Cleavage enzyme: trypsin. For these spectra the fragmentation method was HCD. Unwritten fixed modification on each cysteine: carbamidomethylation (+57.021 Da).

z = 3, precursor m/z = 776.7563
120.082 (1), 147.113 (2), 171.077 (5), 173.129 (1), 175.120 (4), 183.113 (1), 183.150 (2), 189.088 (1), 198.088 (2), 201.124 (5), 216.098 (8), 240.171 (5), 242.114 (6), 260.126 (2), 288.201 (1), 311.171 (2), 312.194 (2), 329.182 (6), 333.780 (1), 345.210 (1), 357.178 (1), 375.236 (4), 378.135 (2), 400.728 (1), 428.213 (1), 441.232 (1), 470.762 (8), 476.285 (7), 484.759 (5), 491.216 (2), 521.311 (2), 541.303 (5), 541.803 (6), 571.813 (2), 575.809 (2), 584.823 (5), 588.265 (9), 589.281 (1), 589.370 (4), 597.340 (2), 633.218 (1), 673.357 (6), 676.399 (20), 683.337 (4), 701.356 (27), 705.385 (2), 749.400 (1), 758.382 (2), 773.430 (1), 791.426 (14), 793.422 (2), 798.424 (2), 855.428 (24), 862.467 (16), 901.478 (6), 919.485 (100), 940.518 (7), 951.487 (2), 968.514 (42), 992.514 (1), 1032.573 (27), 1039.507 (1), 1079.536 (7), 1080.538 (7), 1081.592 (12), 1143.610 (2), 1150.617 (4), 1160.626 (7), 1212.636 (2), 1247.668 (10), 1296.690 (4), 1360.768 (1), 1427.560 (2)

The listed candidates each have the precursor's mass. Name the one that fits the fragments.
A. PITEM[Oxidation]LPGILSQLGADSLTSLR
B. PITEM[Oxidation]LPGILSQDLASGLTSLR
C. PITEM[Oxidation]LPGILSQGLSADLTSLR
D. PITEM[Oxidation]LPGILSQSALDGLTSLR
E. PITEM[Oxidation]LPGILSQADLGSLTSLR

PITEM[Oxidation]LPGILSQLGADSLTSLR (A). The number of matched b and y ions is 21 for A, 17 for B, 18 for C, 17 for D and 18 for E.

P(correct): 99%
Labelled peaks:
171.077	int TS-18
173.129	int LS-28
175.120	y1
183.113	int LS-18
183.150	a2
189.088	int TS
198.088	int SQ-18
201.124	int LS
216.098	int SQ
288.201	y2
311.171	int LSQ-18
312.194	b3
329.182	int LSQ
357.178	int LGAD
375.236	y3
378.135	int TEM[Oxidation]
441.232	b4
476.285	y4
491.216	int ITEM[Oxidation]
571.813	y11-18^2+
588.265	b5
589.370	y5
673.357	a6
676.399	y6
683.337	b6-18
701.356	b6
773.430	y7-18
791.426	y7
855.428	b8
862.467	y8
901.478	y9-18
919.485	y9
940.518	a9
968.514	b9
1032.573	y10
1081.592	b10
1143.610	y11-17
1150.617	b11-18
1160.626	y11
1247.668	y12
1296.690	b12
1360.768	y13